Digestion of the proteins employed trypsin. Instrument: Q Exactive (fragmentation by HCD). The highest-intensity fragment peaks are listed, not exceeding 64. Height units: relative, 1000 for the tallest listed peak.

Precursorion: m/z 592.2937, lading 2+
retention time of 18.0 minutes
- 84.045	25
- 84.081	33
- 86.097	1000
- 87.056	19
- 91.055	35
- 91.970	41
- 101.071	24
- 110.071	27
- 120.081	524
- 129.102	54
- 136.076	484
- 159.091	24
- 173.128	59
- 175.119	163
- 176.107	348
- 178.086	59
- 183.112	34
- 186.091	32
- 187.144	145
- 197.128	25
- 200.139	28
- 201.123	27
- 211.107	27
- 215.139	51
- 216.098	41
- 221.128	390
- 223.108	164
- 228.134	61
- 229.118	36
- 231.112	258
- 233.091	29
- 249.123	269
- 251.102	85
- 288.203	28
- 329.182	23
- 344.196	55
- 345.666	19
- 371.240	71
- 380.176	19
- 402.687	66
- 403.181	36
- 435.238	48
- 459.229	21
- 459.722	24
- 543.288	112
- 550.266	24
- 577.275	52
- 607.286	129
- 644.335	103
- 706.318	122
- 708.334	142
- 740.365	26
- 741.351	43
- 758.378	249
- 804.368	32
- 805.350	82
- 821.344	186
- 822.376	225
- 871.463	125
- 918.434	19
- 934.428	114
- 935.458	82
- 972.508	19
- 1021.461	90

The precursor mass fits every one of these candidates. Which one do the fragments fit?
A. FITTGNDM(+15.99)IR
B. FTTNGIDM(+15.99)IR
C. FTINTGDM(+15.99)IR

FTINTGDM(+15.99)IR, listed as C.

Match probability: 0.99
Peak labels: 86.10 is Imm-L/I, 120.08 is Imm-F, 221.13 is a2, 249.12 is b2, 231.11 is b2-H2O, 758.38 is y7-CH4SO, 822.38 is y7, 175.12 is y1, 187.14 is int. TI-CO, 708.33 is y6, 607.29 is y5, 871.46 is y8-CH4SO, 543.29 is y5-CH4SO, 644.34 is y6-CH4SO, 805.35 is y7-NH3, 935.46 is y8, 371.24 is y3-CH4SO, 402.69 is y7-H2O(2+), 228.13 is int. IN, 344.20 is b3-H2O, 215.14 is int. TI, 435.24 is y3, 216.10 is int. NT, 403.18 is y7-NH3(2+), 804.37 is y7-H2O, 200.14 is int. IN-CO, 288.20 is y2, 197.13 is int. TI-H2O, 550.27 is y4, 459.72 is y8-NH3(2+), 329.18 is int. TIN, 345.67 is y6-H2O(2+), 87.06 is Imm-N, 918.43 is y8-NH3, 972.51 is y9-CH4SO